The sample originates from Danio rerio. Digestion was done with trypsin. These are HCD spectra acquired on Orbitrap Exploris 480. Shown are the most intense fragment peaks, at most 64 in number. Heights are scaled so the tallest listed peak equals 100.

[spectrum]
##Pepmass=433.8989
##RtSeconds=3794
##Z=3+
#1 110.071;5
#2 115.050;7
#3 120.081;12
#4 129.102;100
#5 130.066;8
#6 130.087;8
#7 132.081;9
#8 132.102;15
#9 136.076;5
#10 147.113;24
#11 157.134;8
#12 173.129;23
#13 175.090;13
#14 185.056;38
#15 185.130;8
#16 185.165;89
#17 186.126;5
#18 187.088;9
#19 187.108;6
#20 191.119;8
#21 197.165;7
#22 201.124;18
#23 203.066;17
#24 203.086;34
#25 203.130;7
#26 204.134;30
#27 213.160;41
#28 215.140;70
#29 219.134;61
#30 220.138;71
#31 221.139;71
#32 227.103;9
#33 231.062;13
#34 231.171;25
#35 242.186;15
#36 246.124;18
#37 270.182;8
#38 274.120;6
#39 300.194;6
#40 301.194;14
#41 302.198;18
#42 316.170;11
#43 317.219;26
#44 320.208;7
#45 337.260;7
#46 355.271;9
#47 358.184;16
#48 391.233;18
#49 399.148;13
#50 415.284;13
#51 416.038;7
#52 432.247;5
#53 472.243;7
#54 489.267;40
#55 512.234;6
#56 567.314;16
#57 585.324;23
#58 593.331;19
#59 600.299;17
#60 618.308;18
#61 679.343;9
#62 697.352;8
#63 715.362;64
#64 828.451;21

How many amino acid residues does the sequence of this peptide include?
The peptide is 12 residues long.

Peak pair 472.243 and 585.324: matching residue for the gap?
Peak-to-peak difference 113.081; matches leucine or isoleucine (L/I), residue mass 113.084.

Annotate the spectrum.
y1-H2O 129.10
y7 715.36
y5 489.27
y2 204.13
y3 317.22
y1 147.11
b5 585.32
y8 828.45
y6 618.31
a2 203.07
y6-H2O 600.30
b5-H2O 567.31
y7^2 358.18
b2 231.06
internal PEGD 399.15
internal LKL 355.27
y1-NH3 130.09
y7-H2O 697.35
b4 472.24
y3-NH3 300.19
y2-NH3 187.11
internal PEGDL 512.23
y4 432.25
y2-H2O 186.13

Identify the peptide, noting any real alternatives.
1. DDLKLPEGDLGK | 99%